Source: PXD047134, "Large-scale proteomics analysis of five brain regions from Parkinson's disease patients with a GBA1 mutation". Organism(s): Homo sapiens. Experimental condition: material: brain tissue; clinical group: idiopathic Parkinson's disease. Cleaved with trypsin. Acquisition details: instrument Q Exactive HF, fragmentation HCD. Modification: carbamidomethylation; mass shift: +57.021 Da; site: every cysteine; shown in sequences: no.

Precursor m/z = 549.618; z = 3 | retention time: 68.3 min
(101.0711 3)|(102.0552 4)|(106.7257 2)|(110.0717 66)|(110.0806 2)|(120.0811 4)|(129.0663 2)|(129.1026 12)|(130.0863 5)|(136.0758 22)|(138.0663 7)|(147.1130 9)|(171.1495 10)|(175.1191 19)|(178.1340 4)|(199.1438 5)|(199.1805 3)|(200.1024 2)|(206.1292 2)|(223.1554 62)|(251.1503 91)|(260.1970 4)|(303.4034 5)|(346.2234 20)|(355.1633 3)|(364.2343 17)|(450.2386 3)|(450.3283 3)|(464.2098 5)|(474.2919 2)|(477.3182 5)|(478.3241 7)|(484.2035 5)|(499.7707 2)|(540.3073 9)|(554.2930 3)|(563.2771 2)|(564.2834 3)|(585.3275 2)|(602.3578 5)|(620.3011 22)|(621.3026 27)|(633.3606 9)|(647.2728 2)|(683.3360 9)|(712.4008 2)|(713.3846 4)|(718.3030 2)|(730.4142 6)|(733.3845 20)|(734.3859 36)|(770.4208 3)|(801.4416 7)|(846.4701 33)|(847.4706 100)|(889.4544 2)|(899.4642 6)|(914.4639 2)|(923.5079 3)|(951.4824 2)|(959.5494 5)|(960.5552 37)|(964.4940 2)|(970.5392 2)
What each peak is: 147.11 [y1 +K]; 260.20 [y2 +L]; 474.29 [y4 +DV]; 730.41 [y6 +QQ]; 801.44 [y7 +A]; 554.29 [b6]; 683.34 [b7 +E]; 129.10 [y1-H2O]; 130.09 [y1-NH3]; 585.33 [y5-NH3]; 712.40 [y6-H2O]; 713.38 [y6-NH3]; 101.07 [immonium Q]; 102.06 [immonium E]; 136.08 [immonium Y]
Rank 1: KAPGAEEYAQQDVLK, 90%
Modifications: none | Molecular formula: C72H115N19O25 | Theoretical neutral mass: 1645.8312 Da | Matched intensity: 12% | Backbone bonds with an ion: 7 of 14 | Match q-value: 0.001 | Source protein: 2',3'-cyclic-nucleotide 3'-phosphodiesterase (CNP, P09543) | Protein's organism: Homo sapiens | Measured neutral mass: 1645.832 Da | Residues the ladder does not order: K1-E6, D12-V13